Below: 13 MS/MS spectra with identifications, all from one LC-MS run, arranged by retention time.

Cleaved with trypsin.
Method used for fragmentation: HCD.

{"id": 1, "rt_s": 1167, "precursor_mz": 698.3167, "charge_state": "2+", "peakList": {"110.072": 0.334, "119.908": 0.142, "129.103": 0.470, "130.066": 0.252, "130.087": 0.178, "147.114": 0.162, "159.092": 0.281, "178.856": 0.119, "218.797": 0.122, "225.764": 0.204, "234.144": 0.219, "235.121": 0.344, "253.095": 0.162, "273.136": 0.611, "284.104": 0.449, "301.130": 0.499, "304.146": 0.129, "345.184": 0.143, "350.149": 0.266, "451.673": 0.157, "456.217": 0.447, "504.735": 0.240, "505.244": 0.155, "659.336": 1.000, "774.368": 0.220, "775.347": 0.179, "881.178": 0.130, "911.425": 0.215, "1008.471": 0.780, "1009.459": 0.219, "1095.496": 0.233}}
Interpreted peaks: y6+ (659.34); y9+ (1008.47); a2+ (273.14); b2+ (301.13); y1-H2O+ (129.10); b2-NH3+ (284.10); y8++ (456.22); int(PH) (235.12); immonium H (110.07); immonium W (159.09); int(PHD) (350.15); y9++ (504.74); y10+ (1095.50); y7+ (774.37); y2+ (234.14); y8+ (911.43); y1-NH3+ (130.09); y1+ (147.11); int(HD) (253.10); y3-NH3+ (345.18)
Candidate sequences:
* NWSPHDPAEQSK - 99%
Explained intensity: 80%
Bond coverage: 7 of 11
Neutral mass: 1394.619 Da

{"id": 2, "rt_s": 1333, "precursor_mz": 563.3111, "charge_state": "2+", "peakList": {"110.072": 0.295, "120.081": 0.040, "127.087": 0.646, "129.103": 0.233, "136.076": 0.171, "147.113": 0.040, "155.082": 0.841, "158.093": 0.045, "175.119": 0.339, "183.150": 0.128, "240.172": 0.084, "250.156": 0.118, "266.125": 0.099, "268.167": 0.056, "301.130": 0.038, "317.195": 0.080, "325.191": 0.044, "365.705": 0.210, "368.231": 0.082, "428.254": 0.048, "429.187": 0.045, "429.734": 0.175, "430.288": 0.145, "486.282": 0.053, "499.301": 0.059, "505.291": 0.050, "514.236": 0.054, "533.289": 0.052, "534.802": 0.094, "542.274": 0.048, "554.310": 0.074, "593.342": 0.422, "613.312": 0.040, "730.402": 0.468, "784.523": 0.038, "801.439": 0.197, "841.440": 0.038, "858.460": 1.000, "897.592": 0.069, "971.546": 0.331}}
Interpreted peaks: y8+ (858.46); b2+ (155.08); a2+ (127.09); y6+ (730.40); y5+ (593.34); y1+ (175.12); y9+ (971.55); immonium H (110.07); y6++ (365.71); y7+ (801.44); y8++ (429.73); immonium Y (136.08); b3-H2O+ (250.16); int(GAH) (266.13); y10++ (534.80); a3+ (240.17); y3+ (317.20); precursor-H2O++ (554.31); b3+ (268.17); b6+ (533.29); a6+ (505.29); int(GAHY) (429.19); y1-NH3+ (158.09); b4+ (325.19); y8-NH3+ (841.44); int(HY) (301.13)
Candidate sequences:
* GPIGAHYLAAR - 99%
Explained intensity: 85%
Bond coverage: 8 of 10
Neutral mass: 1124.608 Da

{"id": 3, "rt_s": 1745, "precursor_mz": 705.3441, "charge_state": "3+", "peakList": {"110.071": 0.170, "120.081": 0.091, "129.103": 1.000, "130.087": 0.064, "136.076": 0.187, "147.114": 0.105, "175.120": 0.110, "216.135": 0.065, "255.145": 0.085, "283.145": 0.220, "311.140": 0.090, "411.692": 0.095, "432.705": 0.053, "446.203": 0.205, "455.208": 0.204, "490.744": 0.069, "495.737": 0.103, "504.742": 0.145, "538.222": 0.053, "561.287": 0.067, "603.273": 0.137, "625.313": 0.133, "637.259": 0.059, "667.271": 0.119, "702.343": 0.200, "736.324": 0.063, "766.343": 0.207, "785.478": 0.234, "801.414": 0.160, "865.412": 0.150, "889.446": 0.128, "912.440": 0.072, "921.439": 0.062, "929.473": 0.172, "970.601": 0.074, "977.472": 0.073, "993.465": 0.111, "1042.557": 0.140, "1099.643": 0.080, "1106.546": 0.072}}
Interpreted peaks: y6+ (766.34); b9-H2O++ (446.20); b9++ (455.21); y6-CH4SO+ (702.34); y8-CH4SO+ (929.47); immonium H (110.07); y7-CH4SO+ (801.41); y7+ (865.41); b10++ (504.74); y9-CH4SO+ (1042.56); y5-CH4SO+ (603.27); b12++ (625.31); y16-CH4SO++ (889.45); y5+ (667.27); y8+ (993.47); y1+ (175.12); b10-H2O++ (495.74); b8++ (411.69); b3-H2O+ (255.15); y9+ (1106.55); y16-H2O++ (912.44); b11++ (561.29); y16++ (921.44); int(PEADHS) (637.26); y4+ (538.22)
Candidate sequences:
* GSKPEADHSVIQVVEESM(+15.99)R - 99%
Explained intensity: 56%
Bond coverage: 10 of 18
Neutral mass: 2113.010 Da

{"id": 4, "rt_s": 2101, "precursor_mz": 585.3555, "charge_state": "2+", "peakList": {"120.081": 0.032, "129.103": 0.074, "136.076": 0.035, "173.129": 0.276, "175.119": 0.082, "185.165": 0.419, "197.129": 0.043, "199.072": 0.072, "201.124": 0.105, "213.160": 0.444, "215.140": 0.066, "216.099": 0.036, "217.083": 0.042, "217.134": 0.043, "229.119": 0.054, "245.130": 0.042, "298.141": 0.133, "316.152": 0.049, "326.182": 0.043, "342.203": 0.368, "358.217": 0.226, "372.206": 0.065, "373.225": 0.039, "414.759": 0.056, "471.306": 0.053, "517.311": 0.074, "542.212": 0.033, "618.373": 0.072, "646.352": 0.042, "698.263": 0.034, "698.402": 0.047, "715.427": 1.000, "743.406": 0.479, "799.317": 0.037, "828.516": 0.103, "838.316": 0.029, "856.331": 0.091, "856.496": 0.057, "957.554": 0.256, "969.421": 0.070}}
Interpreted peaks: y6+ (715.43); b2+ (213.16); a2+ (185.17); b3+ (342.20); y8+ (957.55); y6++ (358.22); int(VE-CO) (201.12); y7+ (828.52); y1+ (175.12); y5+ (618.37); y7++ (414.76); int(VE) (229.12); y4+ (471.31); y6-NH3+ (698.40); y3-NH3+ (326.18); int(PF-CO) (217.13); int(PF) (245.13); int(PFK) (373.23); immonium F (120.08)
Candidate sequences:
* LVEIPFKPAR - 99%
Explained intensity: 65%
Bond coverage: 6 of 9
Neutral mass: 1168.696 Da
Probably mixed in: ESVLPEAVTAR (2+, m/z 586.32): b2+ (217.08); b3+ (316.15); y5+ (517.31); y6+ (646.35); y7+ (743.41); y8+ (856.50)

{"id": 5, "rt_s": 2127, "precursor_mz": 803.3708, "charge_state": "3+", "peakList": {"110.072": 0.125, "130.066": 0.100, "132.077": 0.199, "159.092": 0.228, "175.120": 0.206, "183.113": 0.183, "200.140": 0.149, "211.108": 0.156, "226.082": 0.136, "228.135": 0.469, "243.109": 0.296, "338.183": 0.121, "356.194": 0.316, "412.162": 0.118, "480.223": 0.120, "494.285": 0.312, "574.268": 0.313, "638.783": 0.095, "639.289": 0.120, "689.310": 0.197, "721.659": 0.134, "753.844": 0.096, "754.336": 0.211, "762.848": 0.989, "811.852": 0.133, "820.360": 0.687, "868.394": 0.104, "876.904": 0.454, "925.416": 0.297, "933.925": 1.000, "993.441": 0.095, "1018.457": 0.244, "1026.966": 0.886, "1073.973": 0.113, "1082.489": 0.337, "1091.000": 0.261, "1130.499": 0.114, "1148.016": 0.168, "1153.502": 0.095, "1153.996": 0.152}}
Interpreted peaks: y15++ (933.93); y12++ (762.85); y16++ (1026.97); y13++ (820.36); b2+ (228.14); y14++ (876.90); y17-NH3++ (1082.49); b3+ (356.19); y9++ (574.27); y3+ (494.29); y15-NH3++ (925.42); int(NQ) (243.11); y17++ (1091.00); y16-NH3++ (1018.46); immonium W (159.09); y12-NH3++ (754.34); y1+ (175.12); y11++ (689.31); y18++ (1148.02); b2-NH3+ (211.11); a2+ (200.14); y13-NH3++ (811.85); immonium H (110.07); y2+ (338.18); b5-NH3+ (639.29); y9-NH3+ (1130.50); y14-NH3++ (868.39); y12-H2O++ (753.84); y10++ (638.78); y8-NH3+ (993.44)
Candidate sequences:
* INQWNLDFTEHSEQGDRYR - 99%
Explained intensity: 87%
Bond coverage: 13 of 18
Neutral mass: 2407.091 Da

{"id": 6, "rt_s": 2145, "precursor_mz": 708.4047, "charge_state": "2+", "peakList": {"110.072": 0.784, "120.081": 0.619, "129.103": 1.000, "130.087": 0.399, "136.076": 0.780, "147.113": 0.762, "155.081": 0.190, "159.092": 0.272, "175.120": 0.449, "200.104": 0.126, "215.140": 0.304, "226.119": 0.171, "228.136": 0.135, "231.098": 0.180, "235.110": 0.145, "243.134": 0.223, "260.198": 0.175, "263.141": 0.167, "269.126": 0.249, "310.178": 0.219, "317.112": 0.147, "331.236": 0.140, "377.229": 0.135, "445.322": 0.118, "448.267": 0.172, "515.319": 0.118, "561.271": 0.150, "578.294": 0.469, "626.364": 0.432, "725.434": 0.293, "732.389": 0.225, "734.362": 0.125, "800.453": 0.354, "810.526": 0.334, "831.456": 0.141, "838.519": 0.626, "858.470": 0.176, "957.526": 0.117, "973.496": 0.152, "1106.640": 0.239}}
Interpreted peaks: y1-H2O+ (129.10); immonium Y (136.08); y1+ (147.11); b8+ (838.52); y5+ (578.29); b6+ (626.36); y1-NH3+ (130.09); a8+ (810.53); b7+ (725.43); int(PGN) (269.13); b11+ (1106.64); y2+ (310.18); y5-NH3+ (561.27)
Candidate sequences:
* RALVADVLPGNYK - 90%
Explained intensity: 50%
Bond coverage: 5 of 12
Neutral mass: 1414.795 Da

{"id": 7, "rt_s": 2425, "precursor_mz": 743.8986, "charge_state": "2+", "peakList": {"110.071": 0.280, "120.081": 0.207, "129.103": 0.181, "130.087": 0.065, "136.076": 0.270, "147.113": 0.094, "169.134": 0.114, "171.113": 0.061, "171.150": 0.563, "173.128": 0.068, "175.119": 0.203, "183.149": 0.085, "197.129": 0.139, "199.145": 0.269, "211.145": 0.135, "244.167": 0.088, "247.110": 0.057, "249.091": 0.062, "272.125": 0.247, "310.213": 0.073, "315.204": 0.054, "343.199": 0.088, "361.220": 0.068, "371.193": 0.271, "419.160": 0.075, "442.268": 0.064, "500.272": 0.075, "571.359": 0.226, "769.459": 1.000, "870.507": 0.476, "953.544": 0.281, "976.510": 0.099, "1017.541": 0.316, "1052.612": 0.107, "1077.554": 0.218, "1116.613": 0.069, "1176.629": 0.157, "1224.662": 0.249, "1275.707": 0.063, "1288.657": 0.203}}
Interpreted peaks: y7+ (769.46); a2+ (171.15); y8+ (870.51); y9+ (1017.54); y9-CH4SO+ (953.54); b4+ (371.19); b2+ (199.15); y12-CH4SO+ (1224.66); int(VGD) (272.13); y5+ (571.36); y1+ (175.12); y12+ (1288.66); int(PL) (211.15); y10-CH4SO+ (1052.61); a4+ (343.20); int(PL-CO) (183.15); y9-H2O++ (500.27); int(GDVM(+15.99)) (419.16); y10+ (1116.61); y3+ (361.22); int(M(+15.99)T) (249.09); int(VM(+15.99)) (247.11)
Candidate sequences:
* VVGDVM(+15.99)TPTPLSVR - 99%
Explained intensity: 69%
Bond coverage: 8 of 13
Neutral mass: 1485.783 Da

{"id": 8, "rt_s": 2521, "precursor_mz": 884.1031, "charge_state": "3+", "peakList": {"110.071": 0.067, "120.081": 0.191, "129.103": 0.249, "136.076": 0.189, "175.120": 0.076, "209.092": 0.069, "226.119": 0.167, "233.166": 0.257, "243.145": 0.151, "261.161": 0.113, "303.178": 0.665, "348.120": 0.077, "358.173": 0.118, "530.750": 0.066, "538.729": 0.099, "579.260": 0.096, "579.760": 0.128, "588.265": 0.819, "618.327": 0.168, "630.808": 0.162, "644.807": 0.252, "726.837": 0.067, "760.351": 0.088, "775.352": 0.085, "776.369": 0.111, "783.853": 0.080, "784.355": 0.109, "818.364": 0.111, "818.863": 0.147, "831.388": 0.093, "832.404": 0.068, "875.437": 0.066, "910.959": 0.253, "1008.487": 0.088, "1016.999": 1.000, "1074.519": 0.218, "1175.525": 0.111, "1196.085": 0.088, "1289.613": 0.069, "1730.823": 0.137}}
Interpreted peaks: y17++ (1017.00); y2+ (303.18); a2+ (233.17); y15++ (910.96); y18++ (1074.52); immonium F (120.08); b5+ (618.33); int(NK) (243.15); b3-NH3+ (358.17); b2+ (261.16); y6+ (776.37); y17-NH3++ (1008.49); y1+ (175.12); y14++ (875.44)
Candidate sequences:
* LFNKDPDASIQFVENRPFNDQR - 90%
Explained intensity: 49%
Bond coverage: 8 of 21
Neutral mass: 2649.287 Da

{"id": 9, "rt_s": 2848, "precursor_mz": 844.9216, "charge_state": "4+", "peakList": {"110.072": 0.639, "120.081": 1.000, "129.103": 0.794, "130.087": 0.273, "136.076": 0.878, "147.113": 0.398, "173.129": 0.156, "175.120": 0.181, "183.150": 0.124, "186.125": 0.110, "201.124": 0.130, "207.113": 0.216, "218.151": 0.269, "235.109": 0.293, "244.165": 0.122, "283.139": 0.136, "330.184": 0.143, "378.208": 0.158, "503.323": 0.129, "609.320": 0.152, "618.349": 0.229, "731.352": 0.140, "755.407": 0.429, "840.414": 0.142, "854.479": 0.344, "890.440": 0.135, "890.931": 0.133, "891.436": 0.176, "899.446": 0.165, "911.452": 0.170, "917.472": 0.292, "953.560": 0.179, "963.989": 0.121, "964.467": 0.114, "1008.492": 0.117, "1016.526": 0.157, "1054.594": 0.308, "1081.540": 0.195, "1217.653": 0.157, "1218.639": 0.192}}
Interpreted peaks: immonium F (120.08); immonium Y (136.08); y1-H2O+ (129.10); immonium H (110.07); y7+ (755.41); y1+ (147.11); y8+ (854.48); y10+ (1054.59); b2+ (235.11); y1-NH3+ (130.09); y2+ (218.15); y6+ (618.35); a2+ (207.11); y9+ (953.56); b16-NH3++ M+1 (891.44); b16++ (899.45); y7++ (378.21); y11+ (1217.65); b3-H2O+ (330.18); precursor-H2O++++ (840.41); b16-H2O++ (890.44); b16-NH3++ (890.93); y2-NH3+ (201.12); y5+ (503.32); b17-NH3++ (964.47); int(GK) (186.13)
Candidate sequences:
* FSINGKPIYHFM(+15.99)GTSTFSQYTVVHDVSVAK - 90%
Explained intensity: 78%
Bond coverage: 11 of 29
Neutral mass: 3375.657 Da

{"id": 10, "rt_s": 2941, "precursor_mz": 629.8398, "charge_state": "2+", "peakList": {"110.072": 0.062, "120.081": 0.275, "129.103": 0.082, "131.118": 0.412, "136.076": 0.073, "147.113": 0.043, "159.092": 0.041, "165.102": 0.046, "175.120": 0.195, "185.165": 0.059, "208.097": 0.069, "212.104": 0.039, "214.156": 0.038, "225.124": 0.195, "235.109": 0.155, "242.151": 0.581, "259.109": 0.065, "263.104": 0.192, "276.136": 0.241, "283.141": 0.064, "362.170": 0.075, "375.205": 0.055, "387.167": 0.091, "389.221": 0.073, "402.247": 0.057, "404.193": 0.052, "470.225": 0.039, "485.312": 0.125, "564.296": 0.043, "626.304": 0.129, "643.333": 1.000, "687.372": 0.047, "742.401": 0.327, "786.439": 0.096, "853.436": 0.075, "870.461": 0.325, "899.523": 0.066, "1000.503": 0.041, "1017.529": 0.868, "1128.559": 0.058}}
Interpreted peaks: y5+ (643.33); y8+ (1017.53); b2+ (242.15); y6+ (742.40); y7+ (870.46); immonium F (120.08); int(QF) (276.14); y1+ (175.12); b2-NH3+ (225.12); y5-NH3+ (626.30); y7-NH3+ (853.44); b3+ (389.22); int(PNA) (283.14); y9-NH3+ (1128.56); int(FQV) (375.21); int(QFQ) (404.19); immonium W (159.09); y8-NH3+ (1000.50); int(PN) (212.10); a2+ (214.16)
Candidate sequences:
* LQFQVPNAWR - 99%
Explained intensity: 71%
Bond coverage: 5 of 9
Neutral mass: 1257.665 Da

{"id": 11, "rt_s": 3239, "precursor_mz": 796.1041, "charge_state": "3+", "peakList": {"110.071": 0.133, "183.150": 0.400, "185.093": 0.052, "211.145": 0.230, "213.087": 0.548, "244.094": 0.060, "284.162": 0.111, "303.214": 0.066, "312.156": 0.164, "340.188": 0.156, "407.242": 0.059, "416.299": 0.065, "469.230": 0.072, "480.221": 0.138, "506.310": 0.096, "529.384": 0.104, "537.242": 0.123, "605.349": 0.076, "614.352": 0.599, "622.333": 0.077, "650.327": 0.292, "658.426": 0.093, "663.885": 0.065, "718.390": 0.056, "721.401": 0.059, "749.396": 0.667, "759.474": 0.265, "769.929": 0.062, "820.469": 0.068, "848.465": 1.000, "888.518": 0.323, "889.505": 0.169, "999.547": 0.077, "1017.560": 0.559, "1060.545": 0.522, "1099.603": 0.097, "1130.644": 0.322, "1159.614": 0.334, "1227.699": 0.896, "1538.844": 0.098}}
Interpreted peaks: b9+ (848.47); y10+ (1227.70); b8+ (749.40); y10++ (614.35); y8+ (1017.56); int(PD) (213.09); b11+ (1060.55); int(PL-CO) (183.15); b12+ (1159.61); y7+ (888.52); y9+ (1130.64); b7+ (650.33); y6+ (759.47); int(PL) (211.15); int(VPD) (312.16); int(PLE) (340.19); b5+ (480.22); immonium H (110.07); b6+ (537.24); y4+ (529.38); y13+ (1538.84); y5+ (658.43); a7+ (622.33); y8-H2O+ (999.55); y10-H2O++ (605.35); int(PLEE) (469.23); a9+ (820.47); y2+ (303.21); y3+ (416.30); y11++ (663.89); y13++ (769.93); b3+ (244.09); y12++ (721.40); int(VHGL) (407.24); int(PD-CO) (185.09)
Candidate sequences:
* DAGVHGLVVPDVPLEETEILRK - 99%
Explained intensity: 94%
Bond coverage: 17 of 21
Neutral mass: 2385.290 Da

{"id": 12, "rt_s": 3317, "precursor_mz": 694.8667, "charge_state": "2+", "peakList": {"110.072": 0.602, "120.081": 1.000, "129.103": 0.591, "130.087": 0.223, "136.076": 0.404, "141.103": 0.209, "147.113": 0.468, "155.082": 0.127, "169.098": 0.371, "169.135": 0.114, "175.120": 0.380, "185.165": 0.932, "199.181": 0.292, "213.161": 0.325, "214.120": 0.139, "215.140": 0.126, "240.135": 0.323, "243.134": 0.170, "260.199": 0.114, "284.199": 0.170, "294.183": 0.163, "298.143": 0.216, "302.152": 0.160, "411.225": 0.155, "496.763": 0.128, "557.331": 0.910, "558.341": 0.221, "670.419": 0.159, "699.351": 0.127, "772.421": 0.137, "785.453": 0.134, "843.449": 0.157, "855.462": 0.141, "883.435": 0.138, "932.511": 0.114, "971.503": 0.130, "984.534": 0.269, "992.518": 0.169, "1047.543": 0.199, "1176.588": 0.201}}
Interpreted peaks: immonium F (120.08); a2+ (185.17); y5+ (557.33); y1-H2O+ (129.10); y1+ (147.11); int(PA) (169.10); b2+ (213.16); y1-NH3+ (130.09); int(PAE) (298.14); int(PA-CO) (141.10); y10+ (1176.59); y9+ (1047.54); int(LE) (243.13); y6+ (670.42); int(IPAE) (411.23); y7+ (785.45); int(LE-CO) (215.14); y8+ (932.51); y2+ (260.20)
Candidate sequences:
* VLEDFDIPAELK - 99%
Explained intensity: 60%
Bond coverage: 8 of 11
Neutral mass: 1387.719 Da

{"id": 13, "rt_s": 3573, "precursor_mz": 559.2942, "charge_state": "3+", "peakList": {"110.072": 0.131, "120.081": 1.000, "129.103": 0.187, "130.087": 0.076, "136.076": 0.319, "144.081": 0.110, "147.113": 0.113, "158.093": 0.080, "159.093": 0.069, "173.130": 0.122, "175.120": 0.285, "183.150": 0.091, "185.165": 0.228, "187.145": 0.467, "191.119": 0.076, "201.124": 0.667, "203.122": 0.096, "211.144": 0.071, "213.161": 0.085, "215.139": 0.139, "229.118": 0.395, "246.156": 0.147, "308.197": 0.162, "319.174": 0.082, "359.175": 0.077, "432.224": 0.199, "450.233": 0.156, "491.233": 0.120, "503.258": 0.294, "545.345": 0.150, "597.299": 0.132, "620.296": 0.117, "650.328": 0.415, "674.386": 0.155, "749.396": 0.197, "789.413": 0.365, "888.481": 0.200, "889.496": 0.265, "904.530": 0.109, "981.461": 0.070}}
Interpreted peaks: immonium F (120.08); a2+ (187.15); y6+ (650.33); y5+ (503.26); y1+ (175.12); int(IV-CO) (185.17); y4+ (432.22); y7+ (749.40); int(PPI) (308.20); y2+ (246.16); b2+ (215.14); b5+ (620.30); int(PI-CO) (183.15); int(IV) (213.16); y1-NH3+ (158.09); int(PI) (211.14)
Candidate sequences:
* TIEEFPPIVFAGEAR - 99%
Explained intensity: 48%
Bond coverage: 8 of 14
Neutral mass: 1674.861 Da